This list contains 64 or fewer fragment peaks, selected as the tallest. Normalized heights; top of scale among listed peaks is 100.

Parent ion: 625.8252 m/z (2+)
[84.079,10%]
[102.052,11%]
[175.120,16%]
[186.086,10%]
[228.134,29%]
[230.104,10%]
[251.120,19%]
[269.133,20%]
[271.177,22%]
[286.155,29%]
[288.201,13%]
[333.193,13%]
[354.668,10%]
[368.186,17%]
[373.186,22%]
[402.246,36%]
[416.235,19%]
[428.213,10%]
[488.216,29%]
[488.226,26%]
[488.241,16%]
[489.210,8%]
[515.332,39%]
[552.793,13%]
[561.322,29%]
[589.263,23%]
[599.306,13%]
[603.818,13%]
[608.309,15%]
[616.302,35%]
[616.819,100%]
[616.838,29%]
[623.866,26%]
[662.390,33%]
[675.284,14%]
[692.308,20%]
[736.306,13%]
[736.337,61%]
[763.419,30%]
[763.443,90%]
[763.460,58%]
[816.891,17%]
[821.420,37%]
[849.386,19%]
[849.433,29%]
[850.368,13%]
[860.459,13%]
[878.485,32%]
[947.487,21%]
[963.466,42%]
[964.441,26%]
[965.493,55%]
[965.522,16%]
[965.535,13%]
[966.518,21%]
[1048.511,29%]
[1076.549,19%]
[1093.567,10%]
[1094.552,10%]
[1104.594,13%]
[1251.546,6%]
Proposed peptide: ERSDTFINLR
ID confidence: 0.99
Also possible: none
Modifications: none
Elemental formula: C53H87N17O18
Monoisotopic mass: 1249.6415 Da
Precursor mass error: -4.5 ppm
Cleavages seen: 9 of 9
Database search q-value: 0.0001
Protein match: Calpain-2 catalytic subunit (CAPN2, P17655)
Peak identities: y1 = 175.12; int. IN = 228.13; y2-NH3 = 271.18; b2 = 286.16; y2 = 288.20; b3 = 373.19; y3 = 402.25; b4 = 488.22; y4 = 515.33; y9-NH3++ = 552.79; y9++ = 561.32; b5 = 589.26; p-H2O++ = 616.82; y5 = 662.39; b6 = 736.34; y6 = 763.44; a7 = 821.42; b7 = 849.43; y7-H2O = 860.46; y7 = 878.49; y8-H2O = 947.49; b8 = 963.47; y8 = 965.49; b9 = 1076.55; y9-NH3 = 1104.59

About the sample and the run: Sample species: Homo sapiens. Enzyme used for proteolysis: trypsin. The instrument in this experiment was TripleTOF 5600.